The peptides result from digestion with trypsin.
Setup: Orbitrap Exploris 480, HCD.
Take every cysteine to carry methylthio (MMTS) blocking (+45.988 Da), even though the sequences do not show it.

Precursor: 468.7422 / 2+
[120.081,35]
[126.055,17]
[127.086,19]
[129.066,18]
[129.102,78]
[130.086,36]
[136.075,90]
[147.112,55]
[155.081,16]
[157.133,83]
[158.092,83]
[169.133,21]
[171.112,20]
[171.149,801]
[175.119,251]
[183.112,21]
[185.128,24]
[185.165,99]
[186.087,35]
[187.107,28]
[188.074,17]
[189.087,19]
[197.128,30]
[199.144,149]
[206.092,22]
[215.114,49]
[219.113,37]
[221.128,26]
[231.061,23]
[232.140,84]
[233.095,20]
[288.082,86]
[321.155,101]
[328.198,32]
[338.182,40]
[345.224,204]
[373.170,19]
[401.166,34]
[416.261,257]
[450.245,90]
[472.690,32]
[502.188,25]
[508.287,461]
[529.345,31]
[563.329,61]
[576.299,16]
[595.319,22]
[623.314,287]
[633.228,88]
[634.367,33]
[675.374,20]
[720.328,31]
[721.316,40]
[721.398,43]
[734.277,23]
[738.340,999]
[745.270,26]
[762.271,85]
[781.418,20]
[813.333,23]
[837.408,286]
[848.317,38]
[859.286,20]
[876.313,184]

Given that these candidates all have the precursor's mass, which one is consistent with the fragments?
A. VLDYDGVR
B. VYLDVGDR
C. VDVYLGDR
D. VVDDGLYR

Answer: D, VVDDGLYR.

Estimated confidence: 99%
Peaks accounted for: 175.12 (y1+), 338.18 (y2+), 508.29 (y4+), 623.31 (y5+), 738.34 (y6+), 837.41 (y7+), 199.14 (b2+), 158.09 (y1-NH3+), 321.16 (y2-NH3+), 720.33 (y6-H2O+), 721.32 (y6-NH3+), 171.15 (a2+), 171.11 (int GL), 231.06 (int DD), 288.08 (int DDG), 401.17 (int DDGL), 136.08 (immonium Y)
Apparently also in the isolation window: MDRDDENLALGR, 3+, precursor 468.89. Ions: 232.14 (y2+), 345.22 (y3+), 416.26 (y4+), 529.35 (y5+), 633.23 (b5+), 762.27 (b6+), 876.31 (b7+)